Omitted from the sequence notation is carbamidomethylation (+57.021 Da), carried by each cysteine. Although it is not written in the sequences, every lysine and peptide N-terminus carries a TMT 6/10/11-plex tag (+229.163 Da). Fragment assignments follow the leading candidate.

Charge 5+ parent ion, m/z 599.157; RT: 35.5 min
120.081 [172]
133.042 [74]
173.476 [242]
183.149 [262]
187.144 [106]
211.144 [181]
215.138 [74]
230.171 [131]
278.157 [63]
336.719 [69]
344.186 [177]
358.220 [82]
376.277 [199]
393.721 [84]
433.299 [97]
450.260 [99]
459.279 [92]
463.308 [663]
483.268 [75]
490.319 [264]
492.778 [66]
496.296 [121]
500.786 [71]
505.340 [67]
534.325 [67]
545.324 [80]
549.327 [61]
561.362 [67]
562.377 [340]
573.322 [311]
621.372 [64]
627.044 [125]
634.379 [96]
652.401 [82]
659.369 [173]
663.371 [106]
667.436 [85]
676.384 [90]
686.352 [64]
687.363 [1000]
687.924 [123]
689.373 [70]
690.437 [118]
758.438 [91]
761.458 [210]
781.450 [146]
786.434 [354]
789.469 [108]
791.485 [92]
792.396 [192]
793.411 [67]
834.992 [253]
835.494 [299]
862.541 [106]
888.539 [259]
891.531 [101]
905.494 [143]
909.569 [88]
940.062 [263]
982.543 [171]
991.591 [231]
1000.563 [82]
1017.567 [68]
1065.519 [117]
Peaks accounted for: [(376.277, "y1 +K"), (463.308, "y2 +S"), (562.377, "y3 +V"), (690.437, "y4 +Q"), (791.485, "y5 +T"), (888.539, "y6 +P"), (687.924, "y8++ +KE"), (761.458, "y9++ +F"), (834.992, "y10++ +F"), (891.531, "y11++ +I"), (940.062, "y12++ +P"), (627.044, "y12+++"), (459.279, "b3 +AGT"), (573.322, "b4 +N"), (687.363, "b5 +N"), (786.434, "b6 +V"), (1000.563, "b8 +LT"), (336.719, "y4-H2O++"), (500.786, "y7-NH3++"), (545.324, "a4"), (659.369, "a5"), (758.438, "a6"), (183.149, "LP-CO internal"), (187.144, "LT-CO internal"), (211.144, "LP internal"), (215.138, "LT internal"), (634.379, "FKE internal"), (652.401, "FFK internal"), (781.450, "FFKE internal"), (862.541, "PIFFK internal"), (991.591, "PIFFKE internal"), (120.081, "F immonium"), (230.171, "tag ion"), (835.494, "y10++ 13C")]
Possible sequences:
- AGTNNVLTLPIFFKEPTQVSK, probability 99%
PTMs: only the fixed ones | Theoretical neutral mass: 2990.7413 Da | Intensity explained: 69% | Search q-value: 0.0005 | Protein: Uncharacterized protein (CHLRE_02g102050v5, A0A2K3E2D1) | Protein positions: 730-750 | Measured neutral mass: 2990.749 Da

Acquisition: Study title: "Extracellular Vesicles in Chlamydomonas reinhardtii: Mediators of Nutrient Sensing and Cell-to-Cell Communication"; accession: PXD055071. Source species: Chlamydomonas reinhardtii. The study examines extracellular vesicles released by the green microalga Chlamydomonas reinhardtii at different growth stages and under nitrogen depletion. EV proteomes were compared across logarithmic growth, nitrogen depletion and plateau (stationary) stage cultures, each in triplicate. Experimental condition: material: extracellular vesicles from culture medium. The proteins had been digested by trypsin. The instrument in this experiment was Orbitrap Fusion; ions were fragmented by HCD.